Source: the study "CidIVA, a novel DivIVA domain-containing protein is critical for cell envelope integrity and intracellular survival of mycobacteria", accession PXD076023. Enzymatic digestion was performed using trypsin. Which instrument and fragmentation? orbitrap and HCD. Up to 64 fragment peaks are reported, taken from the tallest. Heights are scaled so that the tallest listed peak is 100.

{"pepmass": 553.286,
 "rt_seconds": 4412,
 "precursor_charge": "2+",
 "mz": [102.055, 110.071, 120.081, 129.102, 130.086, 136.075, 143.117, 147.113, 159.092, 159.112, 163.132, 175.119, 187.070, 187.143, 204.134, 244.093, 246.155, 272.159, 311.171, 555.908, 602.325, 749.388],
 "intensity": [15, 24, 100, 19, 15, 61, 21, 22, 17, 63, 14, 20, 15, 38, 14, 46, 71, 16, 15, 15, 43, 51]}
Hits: {"ADGLFGALDAR": "confident, 99%"}
Backbone bonds with an ion: 6 of 10 | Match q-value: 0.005 | Order not shown by the fragments: A1-D2, G6-D9
Fragment ions:
| m/z | ion |
|---|---|
| 120.081 | imm F |
| 246.155 | y2 |
| 749.388 | y7 |
| 244.093 | b3 |
| 602.325 | y6 |
| 175.119 | y1 |
| 187.070 | b2 |